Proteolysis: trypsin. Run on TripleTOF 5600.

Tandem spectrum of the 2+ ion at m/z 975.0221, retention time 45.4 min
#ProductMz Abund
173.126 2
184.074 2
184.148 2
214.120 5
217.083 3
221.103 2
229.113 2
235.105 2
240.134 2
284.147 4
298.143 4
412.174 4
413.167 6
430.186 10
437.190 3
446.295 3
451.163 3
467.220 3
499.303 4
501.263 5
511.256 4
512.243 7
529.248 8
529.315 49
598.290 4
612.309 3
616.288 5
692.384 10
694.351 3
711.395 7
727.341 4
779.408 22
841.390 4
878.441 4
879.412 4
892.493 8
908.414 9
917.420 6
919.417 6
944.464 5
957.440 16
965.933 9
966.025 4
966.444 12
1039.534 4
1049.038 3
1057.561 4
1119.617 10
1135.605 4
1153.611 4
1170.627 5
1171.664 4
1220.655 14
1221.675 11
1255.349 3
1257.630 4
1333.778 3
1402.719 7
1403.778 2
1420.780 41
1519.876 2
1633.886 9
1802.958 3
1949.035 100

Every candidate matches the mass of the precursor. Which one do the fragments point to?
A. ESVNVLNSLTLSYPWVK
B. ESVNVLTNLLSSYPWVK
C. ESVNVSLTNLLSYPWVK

Selected: C, ESVNVSLTNLLSYPWVK. b and y ions that find a matching peak: 12 for A, 10 for B and 16 for C.

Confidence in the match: 0.99
Peak identities:
214.120: internal VN
217.083: b_2
298.143: b_3-H2O
413.167: b_4-NH3
430.186: b_4
511.256: b_5-H2O
512.243: b_5-NH3
529.315: y_4
598.290: b_6-H2O
616.288: b_6
692.384: y_5
779.408: y_6
892.493: y_7
944.464: b_9
966.025: p-H2O²⁺
1039.534: b_10-H2O
1057.561: b_10
1119.617: y_9
1153.611: b_11-NH3
1170.627: b_11
1220.655: y_10
1402.719: b_13-H2O
1403.778: y_12-NH3
1420.780: y_12
1519.876: y_13
1633.886: y_14
1802.958: b_16
1949.035: p